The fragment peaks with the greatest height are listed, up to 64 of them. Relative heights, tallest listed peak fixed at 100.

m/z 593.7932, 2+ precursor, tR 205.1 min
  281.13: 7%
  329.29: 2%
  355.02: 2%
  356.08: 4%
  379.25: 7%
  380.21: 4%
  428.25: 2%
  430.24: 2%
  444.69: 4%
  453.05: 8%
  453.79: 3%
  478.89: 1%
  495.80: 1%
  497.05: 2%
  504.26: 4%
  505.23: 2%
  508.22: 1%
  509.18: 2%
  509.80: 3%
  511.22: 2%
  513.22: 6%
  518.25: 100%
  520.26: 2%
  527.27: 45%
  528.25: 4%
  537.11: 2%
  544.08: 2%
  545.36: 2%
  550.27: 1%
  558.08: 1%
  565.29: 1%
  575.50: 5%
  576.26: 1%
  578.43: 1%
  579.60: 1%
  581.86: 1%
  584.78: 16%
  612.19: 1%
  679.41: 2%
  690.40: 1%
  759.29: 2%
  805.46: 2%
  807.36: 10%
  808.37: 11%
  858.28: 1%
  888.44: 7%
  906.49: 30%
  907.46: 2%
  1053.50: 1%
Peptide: [TMT6plex]-VVFDDTFD
Posterior probability: 99%
PTMs: a TMT 6/10/11-plex tag on the N-terminus | Calculated mass: 1185.5757 Da | Matched intensity: 23% | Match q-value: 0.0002 | Source protein: Carbonic anhydrase 3 (Ca3, P14141) | Position in protein: 68-75 | Cleavage: one end was not made by the enzyme
Assigned peaks: [(281.13, "y2"), (428.25, "b2"), (575.50, "b3"), (584.78, "precursor-H2O++"), (759.29, "y6"), (805.46, "b5"), (888.44, "b6-H2O"), (906.49, "b6"), (907.46, "b6 13C")]

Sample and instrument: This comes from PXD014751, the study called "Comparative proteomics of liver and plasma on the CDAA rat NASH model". This one is from Rattus norvegicus. The sample: strain: Han Wistar (RjHan:WI); time: 12 weeks on diet; diet: CDAA and CSAA animals mixed in one TMT plex. enzyme=trypsin. Instrument = Orbitrap Fusion Lumos; fragmentation = CID. Low-resolution MS/MS; allow 0.5 m/z on fragment masses.